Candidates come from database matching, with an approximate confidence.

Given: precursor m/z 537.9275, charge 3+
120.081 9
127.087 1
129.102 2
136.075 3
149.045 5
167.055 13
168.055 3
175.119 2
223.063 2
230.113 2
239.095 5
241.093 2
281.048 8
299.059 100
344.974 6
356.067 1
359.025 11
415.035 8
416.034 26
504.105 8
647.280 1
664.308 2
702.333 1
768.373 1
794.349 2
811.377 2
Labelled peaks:
- y5, 664.308
- y6 +F, 811.377
- b2 +TQ, 230.113
- b6, 702.333
- y1-18, 129.102
- y5-17, 647.280
- y6-17, 794.349
- F immonium, 120.081
Ranked matches:
* TQLTEEVFDC(+57.02)AK(+43.01)K (speculative, 35%)

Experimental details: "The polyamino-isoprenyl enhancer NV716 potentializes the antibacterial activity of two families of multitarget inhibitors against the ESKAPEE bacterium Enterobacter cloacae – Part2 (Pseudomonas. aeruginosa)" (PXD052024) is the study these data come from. Species sampled: Pseudomonas aeruginosa BWHPSA046. The sample: strain: PAO1; material: total cell lysate; extract: streptavidin enrichment of desthiobiotin-clicked proteins. Protease: trypsin. Spectra from Q Exactive Plus. Multiply charged fragments may be listed at their singly charged m/z, since the data were charge-deconvoluted.